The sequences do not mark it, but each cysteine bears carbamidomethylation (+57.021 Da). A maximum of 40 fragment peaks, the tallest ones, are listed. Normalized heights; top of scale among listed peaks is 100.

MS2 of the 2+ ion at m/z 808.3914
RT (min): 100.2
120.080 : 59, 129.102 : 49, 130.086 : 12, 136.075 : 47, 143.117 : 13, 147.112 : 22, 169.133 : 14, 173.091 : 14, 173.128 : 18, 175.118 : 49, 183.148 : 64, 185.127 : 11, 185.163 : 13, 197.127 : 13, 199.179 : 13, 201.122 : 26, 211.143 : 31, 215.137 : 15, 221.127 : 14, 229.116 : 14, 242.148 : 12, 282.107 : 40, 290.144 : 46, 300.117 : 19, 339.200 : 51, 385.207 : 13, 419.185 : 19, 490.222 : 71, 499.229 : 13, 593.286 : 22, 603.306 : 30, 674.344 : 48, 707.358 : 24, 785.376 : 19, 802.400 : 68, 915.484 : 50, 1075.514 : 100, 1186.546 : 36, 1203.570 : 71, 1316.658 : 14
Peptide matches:
* DSPIQCIQAIAEN[+0.9840]R [99%]
Modified residues: deamidation on N13; Share of listed intensity explained: 72%; Cleavages seen: 12 of 13; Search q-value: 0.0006; Protein: Lactotransferrin (LTF, P02788); Species: Homo sapiens; Precursor neutral mass: 1614.768 Da; Order taken from the database: D1-S2
Interpreted peaks:
120.080 : 59 = none, 129.102 : 49 = none, 130.086 : 12 = none, 136.075 : 47 = none, 143.117 : 13 = none, 147.112 : 22 = none, 169.133 : 14 = none, 173.091 : 14 = none, 173.128 : 18 = none, 175.118 : 49 = y1+, 183.148 : 64 = internal PI-CO, 185.127 : 11 = internal AI, 185.163 : 13 = none, 197.127 : 13 = none, 199.179 : 13 = none, 201.122 : 26 = none, 211.143 : 31 = internal PI, 215.137 : 15 = none, 221.127 : 14 = none, 229.116 : 14 = none, 242.148 : 12 = internal IQ, 282.107 : 40 = b3-H2O+, 290.144 : 46 = y2+, 300.117 : 19 = b3+, 339.200 : 51 = internal PIQ, 385.207 : 13 = internal AIAE, 419.185 : 19 = y3+, 490.222 : 71 = y4+, 499.229 : 13 = internal PIQC, 593.286 : 22 = y10-H2O++, 603.306 : 30 = y5+, 674.344 : 48 = y6+, 707.358 : 24 = y12++, 785.376 : 19 = y7-NH3+, 802.400 : 68 = y7+, 915.484 : 50 = y8+, 1075.514 : 100 = y9+, 1186.546 : 36 = y10-NH3+, 1203.570 : 71 = y10+, 1316.658 : 14 = y11+

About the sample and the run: Origin (species): Homo sapiens. The sample: material: dental calculus (archaeological). The proteins were cleaved with trypsin. Setup: Q Exactive Plus, HCD.